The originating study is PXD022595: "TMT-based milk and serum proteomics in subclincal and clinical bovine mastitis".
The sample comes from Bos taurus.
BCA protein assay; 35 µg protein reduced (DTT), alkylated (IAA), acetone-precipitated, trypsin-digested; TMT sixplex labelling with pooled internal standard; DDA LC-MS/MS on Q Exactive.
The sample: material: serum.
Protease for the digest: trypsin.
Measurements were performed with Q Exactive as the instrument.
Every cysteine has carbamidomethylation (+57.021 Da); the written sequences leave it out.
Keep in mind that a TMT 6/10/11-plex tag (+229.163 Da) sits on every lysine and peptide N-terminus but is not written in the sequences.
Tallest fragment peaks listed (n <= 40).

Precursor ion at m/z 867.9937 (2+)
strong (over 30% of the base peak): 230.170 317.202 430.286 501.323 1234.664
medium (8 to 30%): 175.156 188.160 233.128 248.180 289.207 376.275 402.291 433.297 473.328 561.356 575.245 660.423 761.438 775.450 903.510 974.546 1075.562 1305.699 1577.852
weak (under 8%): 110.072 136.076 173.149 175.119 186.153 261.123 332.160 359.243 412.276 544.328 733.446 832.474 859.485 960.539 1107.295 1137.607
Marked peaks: y1 +K 376.275; y2 +G 433.297; y3 +Q 561.356; y4 +V 660.423; y5 +D 775.450; y6 +Q 903.510; y7 +A 974.546; y8 +Y 1137.607; y9 +P 1234.664; y10 +A 1305.699; b1 +S 317.202; b2 +L 430.286; b3 +A 501.323; b5 +PY 761.438; b6 +A 832.474; b7 +Q 960.539; b8 +D 1075.562; y3-NH3 544.328; b2-H2O 412.276; a1 289.207; a2 402.291; a3 473.328; a5 733.446; precursor-NH3^2 859.485; PY-CO internal 233.128; PY internal 261.123; APY internal 332.160; PYAQD internal 575.245; imm. Y 136.076; whole tag 230.170
Candidate: SLAPYAQDVQGK
Chance of being right: 0.99
Elemental formula: C72[13C]8H129N17[15N]2O23 | Monoisotopic mass: 1733.9718 Da | Error: +0.6 ppm | Intensity explained: 89% | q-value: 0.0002 | From protein: Apolipoprotein A-IV (APOA4, Q32PJ2) | Position in protein: 222-233 | Precursor neutral mass: 1733.973 Da | Residues the ladder does not order: none